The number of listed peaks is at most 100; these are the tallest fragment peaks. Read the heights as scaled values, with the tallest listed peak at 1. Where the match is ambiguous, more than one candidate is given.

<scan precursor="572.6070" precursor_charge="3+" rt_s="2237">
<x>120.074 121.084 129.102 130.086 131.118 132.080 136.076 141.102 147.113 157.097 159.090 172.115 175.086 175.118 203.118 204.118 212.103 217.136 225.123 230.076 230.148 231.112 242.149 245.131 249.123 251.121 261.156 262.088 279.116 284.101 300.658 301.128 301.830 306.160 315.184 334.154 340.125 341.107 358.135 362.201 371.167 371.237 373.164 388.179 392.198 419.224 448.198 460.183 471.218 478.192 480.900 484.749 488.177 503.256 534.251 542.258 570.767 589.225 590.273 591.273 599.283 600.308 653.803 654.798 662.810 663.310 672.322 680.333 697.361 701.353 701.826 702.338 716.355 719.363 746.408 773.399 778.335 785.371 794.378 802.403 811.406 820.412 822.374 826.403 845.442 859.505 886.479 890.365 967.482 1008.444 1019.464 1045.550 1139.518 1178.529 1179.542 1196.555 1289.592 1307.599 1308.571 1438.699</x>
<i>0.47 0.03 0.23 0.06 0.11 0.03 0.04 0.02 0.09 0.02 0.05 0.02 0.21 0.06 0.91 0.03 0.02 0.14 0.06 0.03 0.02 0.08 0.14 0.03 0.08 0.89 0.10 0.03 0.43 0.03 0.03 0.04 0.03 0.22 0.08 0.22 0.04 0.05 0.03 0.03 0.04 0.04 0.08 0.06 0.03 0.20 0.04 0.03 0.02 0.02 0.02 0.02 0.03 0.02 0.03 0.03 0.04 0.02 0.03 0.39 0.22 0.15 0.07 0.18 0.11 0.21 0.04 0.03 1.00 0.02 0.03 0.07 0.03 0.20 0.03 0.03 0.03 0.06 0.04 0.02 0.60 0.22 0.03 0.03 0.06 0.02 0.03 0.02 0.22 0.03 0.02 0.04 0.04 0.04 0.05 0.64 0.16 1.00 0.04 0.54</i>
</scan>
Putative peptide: FMIQGGDFTKGDGTGGK (0.99)
Mass error: +0.4 ppm
Intensity explained: 41%
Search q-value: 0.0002
Organism: Sordaria macrospora
Specificity: one end was not made by the enzyme
Ion assignments: y(1)-H2O (129.102) | y(1)-NH3 (130.086) | y(1) (147.113) | internal GGD (230.076) | a(2) (251.121) | y(3) (261.156) | b(2) (279.116) | internal QGGD (358.135) | y(4) (362.201) | b(3) (392.198) | y(5) (419.224) | y(6) (534.251) | y(13)-NH3 2+ (590.273) | y(7) (591.273) | y(14)-H2O 2+ (653.803) | y(14) 2+ (662.810) | y(8)-H2O (701.353) | y(8)-NH3 (702.338) | y(8) (719.363) | y(9)-H2O (802.403) | y(9) (820.412) | y(10) (967.482) | y(12) (1139.518) | y(13)-H2O (1178.529) | y(13)-NH3 (1179.542) | y(13) (1196.555) | y(14)-NH3 (1307.599)

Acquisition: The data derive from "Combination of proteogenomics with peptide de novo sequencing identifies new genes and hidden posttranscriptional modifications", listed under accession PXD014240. The sample comes from Sordaria macrospora. Recorded for this sample: strain: R19027 (wild type); genotype: wild type; genome: PRJNA391581; material: mycelium; time: 7 days; medium: BMM liquid medium; method: trypsin digestion, pH 8. For digestion, trypsin was used.